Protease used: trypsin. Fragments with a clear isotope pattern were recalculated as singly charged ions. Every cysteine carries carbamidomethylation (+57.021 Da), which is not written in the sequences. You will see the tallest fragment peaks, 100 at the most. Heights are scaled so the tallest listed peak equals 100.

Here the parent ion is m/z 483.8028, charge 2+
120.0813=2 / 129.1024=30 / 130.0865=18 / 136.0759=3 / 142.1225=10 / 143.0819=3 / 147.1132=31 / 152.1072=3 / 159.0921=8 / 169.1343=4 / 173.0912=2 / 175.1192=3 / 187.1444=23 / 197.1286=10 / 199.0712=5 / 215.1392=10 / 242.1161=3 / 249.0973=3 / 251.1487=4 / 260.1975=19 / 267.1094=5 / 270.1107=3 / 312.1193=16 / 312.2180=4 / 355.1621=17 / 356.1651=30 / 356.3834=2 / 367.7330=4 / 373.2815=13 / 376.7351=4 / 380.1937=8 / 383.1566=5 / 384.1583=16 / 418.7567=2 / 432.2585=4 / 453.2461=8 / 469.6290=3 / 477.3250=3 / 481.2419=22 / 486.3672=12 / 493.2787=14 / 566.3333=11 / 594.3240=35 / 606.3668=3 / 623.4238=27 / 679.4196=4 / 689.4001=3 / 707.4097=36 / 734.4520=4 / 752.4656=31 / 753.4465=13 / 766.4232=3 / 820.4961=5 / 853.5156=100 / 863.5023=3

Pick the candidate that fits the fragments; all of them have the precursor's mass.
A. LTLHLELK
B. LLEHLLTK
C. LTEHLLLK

C. Matched b and y ions: 8 for A, 5 for B and 14 for C.

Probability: 0.99
What each peak is:
- y1-H2O, 129.1024
- y1-NH3, 130.0865
- y1, 147.1132
- a2, 187.1444
- b2-H2O, 197.1286
- b2, 215.1392
- int(EH-H2O), 249.0973
- int(HL), 251.1487
- y2, 260.1975
- int(EH), 267.1094
- y5++, 312.2180
- y6-H2O++, 367.7330
- y3, 373.2815
- y6++, 376.7351
- int(EHL), 380.1937
- a4, 453.2461
- b4, 481.2419
- y4, 486.3672
- int(EHLL), 493.2787
- a5, 566.3333
- b5, 594.3240
- y5, 623.4238
- a6, 679.4196
- b6-H2O, 689.4001
- b6, 707.4097
- y6-H2O, 734.4520
- y6, 752.4656
- b7, 820.4961
- y7, 853.5156